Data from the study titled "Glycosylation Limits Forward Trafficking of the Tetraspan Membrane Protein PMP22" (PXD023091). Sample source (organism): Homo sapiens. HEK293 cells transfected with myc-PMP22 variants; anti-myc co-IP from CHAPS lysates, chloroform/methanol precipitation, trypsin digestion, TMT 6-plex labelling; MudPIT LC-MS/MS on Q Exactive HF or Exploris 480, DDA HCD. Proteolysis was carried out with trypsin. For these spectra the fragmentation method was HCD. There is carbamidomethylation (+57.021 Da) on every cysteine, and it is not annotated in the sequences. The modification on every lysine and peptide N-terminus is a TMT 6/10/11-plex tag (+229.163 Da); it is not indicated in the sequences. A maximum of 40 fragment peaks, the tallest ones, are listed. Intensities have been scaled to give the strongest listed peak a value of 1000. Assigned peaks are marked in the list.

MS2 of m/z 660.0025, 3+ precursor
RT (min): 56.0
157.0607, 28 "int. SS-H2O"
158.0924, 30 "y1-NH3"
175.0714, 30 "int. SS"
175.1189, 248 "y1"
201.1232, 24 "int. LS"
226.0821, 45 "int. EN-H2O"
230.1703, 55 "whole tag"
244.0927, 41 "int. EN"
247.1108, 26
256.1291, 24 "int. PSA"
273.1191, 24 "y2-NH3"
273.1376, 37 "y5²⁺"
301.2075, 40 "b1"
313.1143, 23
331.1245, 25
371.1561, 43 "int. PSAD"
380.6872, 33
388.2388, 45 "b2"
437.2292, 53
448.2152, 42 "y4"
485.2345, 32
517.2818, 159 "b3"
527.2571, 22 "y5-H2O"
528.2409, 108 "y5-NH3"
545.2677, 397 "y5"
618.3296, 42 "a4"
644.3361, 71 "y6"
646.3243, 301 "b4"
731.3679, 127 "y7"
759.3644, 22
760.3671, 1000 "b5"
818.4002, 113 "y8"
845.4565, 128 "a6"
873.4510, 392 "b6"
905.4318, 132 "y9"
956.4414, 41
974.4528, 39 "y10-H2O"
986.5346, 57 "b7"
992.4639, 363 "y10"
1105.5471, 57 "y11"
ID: ASEENLLSSSSVPSADR
Estimated probability: 0.99
Mods: only the fixed ones
Molecular formula: C78[13C]4H137N22[15N]O33
Monoisotopic mass: 1976.9854 Da
Share of listed intensity explained: 94%
Bond coverage: 14 of 16
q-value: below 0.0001
Source protein: Eukaryotic translation initiation factor 4E transporter (EIF4ENIF1, Q9NRA8)
Taxon: Homo sapiens
Neutral mass: 1976.986 Da
Stretches of unproven order: S14-D16